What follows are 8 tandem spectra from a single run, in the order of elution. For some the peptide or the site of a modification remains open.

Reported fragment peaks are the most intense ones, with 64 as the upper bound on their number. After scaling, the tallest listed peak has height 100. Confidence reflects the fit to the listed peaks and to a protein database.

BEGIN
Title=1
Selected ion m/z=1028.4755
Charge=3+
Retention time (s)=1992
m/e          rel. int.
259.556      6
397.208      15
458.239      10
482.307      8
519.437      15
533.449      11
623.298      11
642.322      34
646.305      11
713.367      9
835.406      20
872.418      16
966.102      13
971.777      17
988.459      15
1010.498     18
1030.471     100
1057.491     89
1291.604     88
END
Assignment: GLPLADGSQGHGSGDVSAGQPHGEGTAPSPGER at M+1, probability 45%; alternatively GLPLADGSQGHGSGDVSAGQ[Deamidated]PHGEGTAPSPGER, probability 5%; alternatively GLPLADGSQ[Deamidated]GHGSGDVSAGQPHGEGTAPSPGER, probability 5%
Precursor neutral mass: 3082.405 Da (M+1 peak)
Ion assignments under the best match: 397.208: internal-PLAD, 458.239: y4, 642.322: y6, 646.305: y13++, 1057.491: y11, 1291.604: y13

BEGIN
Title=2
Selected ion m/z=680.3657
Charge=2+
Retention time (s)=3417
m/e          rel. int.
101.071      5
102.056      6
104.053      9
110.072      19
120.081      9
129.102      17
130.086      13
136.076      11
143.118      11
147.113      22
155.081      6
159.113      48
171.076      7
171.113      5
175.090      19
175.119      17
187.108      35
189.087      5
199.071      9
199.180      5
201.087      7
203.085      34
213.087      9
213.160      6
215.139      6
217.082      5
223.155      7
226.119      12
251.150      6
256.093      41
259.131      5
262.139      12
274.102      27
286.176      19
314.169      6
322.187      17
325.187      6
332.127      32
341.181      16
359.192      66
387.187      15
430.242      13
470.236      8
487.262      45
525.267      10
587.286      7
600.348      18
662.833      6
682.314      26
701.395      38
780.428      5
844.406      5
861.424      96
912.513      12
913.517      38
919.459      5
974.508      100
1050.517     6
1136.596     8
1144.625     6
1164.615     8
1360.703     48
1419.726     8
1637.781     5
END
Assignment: MAELPGAVEALQK at M+3, probability 50%
Precursor neutral mass: 1358.717 Da (M+3 peak)
Ion assignments: 101.071: Q immonium, 102.056: E immonium, 104.053: M immonium, 129.102: y1-H2O, 130.086: y1-NH3, 147.113: y1, 175.090: a2, 203.085: b2, 332.127: b3, 912.513: y9, 913.517: y9 13C

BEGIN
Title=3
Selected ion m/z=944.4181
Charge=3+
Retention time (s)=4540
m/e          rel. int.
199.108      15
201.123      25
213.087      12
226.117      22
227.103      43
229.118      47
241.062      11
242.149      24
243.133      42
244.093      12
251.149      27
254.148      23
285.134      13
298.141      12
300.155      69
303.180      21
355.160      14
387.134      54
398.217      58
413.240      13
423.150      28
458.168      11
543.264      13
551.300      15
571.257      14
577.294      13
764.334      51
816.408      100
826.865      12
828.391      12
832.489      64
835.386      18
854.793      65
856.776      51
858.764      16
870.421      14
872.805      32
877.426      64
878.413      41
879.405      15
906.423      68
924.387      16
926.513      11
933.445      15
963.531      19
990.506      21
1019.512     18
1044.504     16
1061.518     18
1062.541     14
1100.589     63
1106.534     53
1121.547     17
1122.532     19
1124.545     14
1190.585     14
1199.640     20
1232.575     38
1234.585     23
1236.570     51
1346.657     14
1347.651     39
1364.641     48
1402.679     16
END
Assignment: DLPEPDNSESDDSQISEDSLAEKGPR at M+1, probability 35%; alternatively DLPEPDN[Deamidated]SESDDSQISEDSLAEKGPR, probability 20%
Precursor neutral mass: 2830.232 Da (M+1 peak)
Ion assignments under the best match: 201.123: a2, 229.118: b2, 816.408: y15++

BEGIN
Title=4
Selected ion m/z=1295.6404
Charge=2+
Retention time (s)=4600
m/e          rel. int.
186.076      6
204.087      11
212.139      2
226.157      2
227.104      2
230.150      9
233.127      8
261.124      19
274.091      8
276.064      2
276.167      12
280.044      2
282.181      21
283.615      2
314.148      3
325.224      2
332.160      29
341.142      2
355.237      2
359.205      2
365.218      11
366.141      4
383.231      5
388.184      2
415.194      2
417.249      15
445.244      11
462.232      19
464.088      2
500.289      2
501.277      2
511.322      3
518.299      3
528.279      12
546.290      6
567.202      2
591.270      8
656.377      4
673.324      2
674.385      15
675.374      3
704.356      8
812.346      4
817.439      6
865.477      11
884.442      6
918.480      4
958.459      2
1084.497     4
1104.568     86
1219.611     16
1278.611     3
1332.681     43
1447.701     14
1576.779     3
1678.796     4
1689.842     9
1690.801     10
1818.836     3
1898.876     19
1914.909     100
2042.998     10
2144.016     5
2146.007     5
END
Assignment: YPALTKPEN[Deamidated]QDIDWTLLEGETR, probability 45%; alternatively YPALTKPENQDIDWTLLEGETR at M+1, probability 35%; alternatively YPALTKPENQ[Deamidated]DIDWTLLEGETR, probability 20%
Precursor neutral mass: 2589.266 Da
Ion assignments under the best match: 212.139: internal-TK-H2O, 226.157: internal-KP, 227.104: internal-PE, 230.150: internal-TK, 233.127: a2, 261.124: b2, 276.167: y2, 282.181: internal-PAL, 314.148: b3-H2O, 332.160: b3, 383.231: internal-PALT, 388.184: y3-NH3, 415.194: internal-IDW, 417.249: a4, 445.244: b4, 462.232: y4, 511.322: internal-PALTK, 518.299: a5, 528.279: b5-H2O, 546.290: b5, 591.270: y5, 656.377: b6-H2O, 674.385: b6, 704.356: y6, 817.439: y7, 918.480: y8, 1104.568: y9, 1219.611: y10, 1332.681: y11, 1447.701: y12, 1690.801: y14, 1898.876: y16-H2O, 2146.007: y18

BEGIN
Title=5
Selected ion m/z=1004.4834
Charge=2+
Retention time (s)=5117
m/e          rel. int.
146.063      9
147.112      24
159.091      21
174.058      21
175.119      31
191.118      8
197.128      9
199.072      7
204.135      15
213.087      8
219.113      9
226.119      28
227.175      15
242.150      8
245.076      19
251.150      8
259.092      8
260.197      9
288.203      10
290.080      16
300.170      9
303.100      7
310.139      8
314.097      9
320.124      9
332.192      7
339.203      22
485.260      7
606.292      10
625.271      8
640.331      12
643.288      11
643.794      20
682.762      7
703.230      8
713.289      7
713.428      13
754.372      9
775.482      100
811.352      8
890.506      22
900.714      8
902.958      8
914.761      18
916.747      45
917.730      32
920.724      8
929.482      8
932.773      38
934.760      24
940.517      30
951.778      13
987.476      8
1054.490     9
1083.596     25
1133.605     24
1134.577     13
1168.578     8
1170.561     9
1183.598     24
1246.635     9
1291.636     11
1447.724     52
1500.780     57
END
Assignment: AFC[Carbamidomethyl]EPGNVENN[Deamidated]GVLAFIR, probability 90%
Molecular formula: C88H134N24O28S
Precursor error: +0.1 ppm
Precursor neutral mass: 2006.952 Da
Ion assignments: 175.119: y1, 191.118: a2, 219.113: b2, 288.203: y2, 775.482: y7, 890.506: y8, 1500.780: y14

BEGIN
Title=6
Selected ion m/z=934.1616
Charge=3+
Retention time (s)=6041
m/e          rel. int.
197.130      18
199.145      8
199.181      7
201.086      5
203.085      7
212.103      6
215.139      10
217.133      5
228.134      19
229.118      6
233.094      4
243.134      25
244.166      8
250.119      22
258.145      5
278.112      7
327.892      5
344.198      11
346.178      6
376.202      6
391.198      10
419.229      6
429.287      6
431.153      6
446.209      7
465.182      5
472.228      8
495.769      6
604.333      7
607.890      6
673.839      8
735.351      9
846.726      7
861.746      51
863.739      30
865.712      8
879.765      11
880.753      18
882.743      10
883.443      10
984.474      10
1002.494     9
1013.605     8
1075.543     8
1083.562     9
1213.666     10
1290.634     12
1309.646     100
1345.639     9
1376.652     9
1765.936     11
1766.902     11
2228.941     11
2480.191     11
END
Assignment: LEVLNYTSIPVFLPEVTIGAHQSDR at M+2, probability 70%; alternatively LEVLN[Deamidated]YTSIPVFLPEVTIGAHQSDR at M+1, probability 15%
Precursor neutral mass: 2799.463 Da (M+2 peak)
Ion assignments under the best match: 215.139: a2, 243.134: b2, 344.198: internal-PVF, 391.198: internal-LNY, 883.443: y8, 984.474: y9, 1083.562: y10, 1309.646: y12, 1765.936: y16

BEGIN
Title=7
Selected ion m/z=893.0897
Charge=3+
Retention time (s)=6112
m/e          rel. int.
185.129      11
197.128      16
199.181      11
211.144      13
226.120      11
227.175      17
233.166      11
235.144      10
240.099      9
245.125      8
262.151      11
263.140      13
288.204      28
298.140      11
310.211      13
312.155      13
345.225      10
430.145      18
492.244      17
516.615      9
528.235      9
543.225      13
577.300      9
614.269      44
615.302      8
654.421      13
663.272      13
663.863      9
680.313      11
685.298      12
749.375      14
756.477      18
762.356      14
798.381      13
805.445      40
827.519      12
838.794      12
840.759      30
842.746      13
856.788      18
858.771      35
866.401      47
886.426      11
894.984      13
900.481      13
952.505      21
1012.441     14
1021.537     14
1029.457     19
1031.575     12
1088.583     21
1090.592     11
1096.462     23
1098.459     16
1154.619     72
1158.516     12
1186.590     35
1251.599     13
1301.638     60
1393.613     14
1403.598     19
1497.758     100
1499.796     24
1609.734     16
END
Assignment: ALSPAFELEQWGSTEYSTWTESR at M+2, probability 90%
Molecular formula: C120H171N29O41
Precursor neutral mass: 2676.247 Da (M+2 peak)
Ion assignments: 185.129: b2, 245.125: y2-NH3, 262.151: y2, 492.244: y4, 762.356: y6-NH3, 866.401: y7, 886.426: precursor-H2O+++, 1012.441: y8-NH3, 1029.457: y8, 1158.516: y9, 1403.598: y12

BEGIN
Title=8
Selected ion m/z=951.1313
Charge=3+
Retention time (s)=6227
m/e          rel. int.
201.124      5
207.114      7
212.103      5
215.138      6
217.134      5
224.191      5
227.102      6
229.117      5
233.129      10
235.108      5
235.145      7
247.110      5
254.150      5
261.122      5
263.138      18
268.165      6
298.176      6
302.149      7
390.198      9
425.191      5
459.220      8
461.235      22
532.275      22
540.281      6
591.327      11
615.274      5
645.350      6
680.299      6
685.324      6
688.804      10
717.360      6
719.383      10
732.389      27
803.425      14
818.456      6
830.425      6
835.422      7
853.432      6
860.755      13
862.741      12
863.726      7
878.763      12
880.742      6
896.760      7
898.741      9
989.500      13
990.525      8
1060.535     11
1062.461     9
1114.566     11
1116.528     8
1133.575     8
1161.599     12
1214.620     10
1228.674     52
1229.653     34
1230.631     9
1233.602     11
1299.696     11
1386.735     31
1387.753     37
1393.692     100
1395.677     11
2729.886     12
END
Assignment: KMQDQDEDATLTQLATAWASLAAGGEK at M+2, probability 90%
Molecular formula: C120H193N33O45S
Precursor neutral mass: 2850.372 Da (M+2 peak)
Ion assignments: 390.198: y4, 461.235: y5, 532.275: y6, 645.350: y7, 680.299: b12-NH3++, 688.804: b12++, 732.389: y8, 803.425: y9, 989.500: y10, 1060.535: y11, 1161.599: y12, 1214.620: y13-H2O

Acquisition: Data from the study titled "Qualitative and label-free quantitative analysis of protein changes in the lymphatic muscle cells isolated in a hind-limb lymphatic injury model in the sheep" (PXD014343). The sample analysed here came from Ovis aries. In a sheep model of lymphatic injury, one of two parallel hind-limb lymphatic collecting vessels was ligated while the contralateral limb served as internal control. Lymphatic muscle cells were grown out from remodeled and control vessels, pooled by leg of origin across three sheep, and compared by label-free bottom-up proteomics to assess mitochondrial dysfunction and oxidative stress. Recorded for this sample: material: primary lymphatic muscle cells (cultured); medium: DMEM high glucose with 10% fetal bovine serum; pooling: cells pooled from three sheep by leg of origin. The protease used was trypsin. Recorded on Q Exactive.